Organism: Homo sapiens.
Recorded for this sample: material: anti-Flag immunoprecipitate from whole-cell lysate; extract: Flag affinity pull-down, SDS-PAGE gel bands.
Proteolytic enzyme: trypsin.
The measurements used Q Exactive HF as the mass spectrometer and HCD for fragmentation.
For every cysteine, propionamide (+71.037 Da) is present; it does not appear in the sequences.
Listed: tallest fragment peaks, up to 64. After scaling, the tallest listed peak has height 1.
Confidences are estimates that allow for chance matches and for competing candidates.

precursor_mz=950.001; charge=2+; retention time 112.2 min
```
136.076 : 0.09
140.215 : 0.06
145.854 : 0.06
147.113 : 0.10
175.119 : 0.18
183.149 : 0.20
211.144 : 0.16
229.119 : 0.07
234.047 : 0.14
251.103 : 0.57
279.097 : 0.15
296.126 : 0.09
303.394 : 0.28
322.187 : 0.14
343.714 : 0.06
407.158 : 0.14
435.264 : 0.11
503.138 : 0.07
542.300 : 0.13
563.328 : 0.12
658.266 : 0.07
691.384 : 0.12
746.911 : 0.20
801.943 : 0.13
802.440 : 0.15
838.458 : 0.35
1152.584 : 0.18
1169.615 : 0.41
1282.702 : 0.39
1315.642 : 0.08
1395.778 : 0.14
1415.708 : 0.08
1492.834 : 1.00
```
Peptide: DYQPLLW(diox)IFQQLFR, fairly high
Mods: dioxidation on W7; Intensity explained: 79%; Backbone bonds with an ion: 11 of 13; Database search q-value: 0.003; From protein: pre-rRNA 2'-O-ribose RNA methyltransferase FTSJ3 (FTSJ3, Q8IY81); Protein's organism: Homo sapiens; Observed mass: 1897.987 Da
Peak assignments: 175.119 (y(1)), 322.187 (y(2)), 435.264 (y(3)), 563.328 (y(4)), 691.384 (y(5)), 838.458 (y(6)), 1169.615 (y(8)), 1282.702 (y(9)), 1395.778 (y(10)), 1492.834 (y(11)), 746.911 (y(11)(2+)), 279.097 (b(2)), 407.158 (b(3)), 1152.584 (y(8)-NH3), 802.440 (y(12)-NH3(2+)), 251.103 (a(2)), 183.149 (internal PL-CO), 211.144 (internal PL), 542.300 (internal PLLW(diox)), 136.076 (imm. Y)